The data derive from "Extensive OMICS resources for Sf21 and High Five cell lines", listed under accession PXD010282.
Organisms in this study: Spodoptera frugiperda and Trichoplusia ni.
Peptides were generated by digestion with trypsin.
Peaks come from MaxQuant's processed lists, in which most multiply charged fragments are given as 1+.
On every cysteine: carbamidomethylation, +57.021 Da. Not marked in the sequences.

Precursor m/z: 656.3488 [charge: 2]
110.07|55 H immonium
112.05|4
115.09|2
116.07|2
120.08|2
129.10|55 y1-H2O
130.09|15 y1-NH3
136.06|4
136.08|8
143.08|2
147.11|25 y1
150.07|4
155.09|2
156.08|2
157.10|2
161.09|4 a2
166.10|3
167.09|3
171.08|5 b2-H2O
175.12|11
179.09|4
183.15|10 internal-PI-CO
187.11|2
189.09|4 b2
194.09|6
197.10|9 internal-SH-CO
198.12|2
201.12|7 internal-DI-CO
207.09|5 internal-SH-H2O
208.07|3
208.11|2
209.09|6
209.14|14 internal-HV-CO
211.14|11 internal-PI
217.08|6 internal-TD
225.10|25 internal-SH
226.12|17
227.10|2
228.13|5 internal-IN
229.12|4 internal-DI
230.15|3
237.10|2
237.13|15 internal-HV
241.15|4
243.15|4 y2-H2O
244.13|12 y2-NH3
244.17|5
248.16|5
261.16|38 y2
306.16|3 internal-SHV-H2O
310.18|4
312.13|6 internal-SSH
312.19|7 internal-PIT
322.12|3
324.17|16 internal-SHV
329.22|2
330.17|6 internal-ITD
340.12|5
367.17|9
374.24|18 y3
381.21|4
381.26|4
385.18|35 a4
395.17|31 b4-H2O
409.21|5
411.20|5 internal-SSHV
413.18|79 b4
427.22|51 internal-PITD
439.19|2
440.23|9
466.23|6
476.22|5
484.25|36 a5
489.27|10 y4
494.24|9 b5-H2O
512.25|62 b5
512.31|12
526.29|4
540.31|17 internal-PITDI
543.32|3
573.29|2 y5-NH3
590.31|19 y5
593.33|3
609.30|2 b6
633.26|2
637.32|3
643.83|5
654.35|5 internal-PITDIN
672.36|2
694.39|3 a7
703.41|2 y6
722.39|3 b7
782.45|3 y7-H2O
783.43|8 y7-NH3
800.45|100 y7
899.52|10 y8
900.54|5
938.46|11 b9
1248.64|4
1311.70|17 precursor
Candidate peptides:
1) TSSHVPITDINK - 99%
PTMs: none
Chemical formula: C56H94N16O20
Calculated mass: 1310.6830 Da
Precursor mass error: +0.0 ppm
Explained intensity: 81%
Neutral mass: 1310.683 Da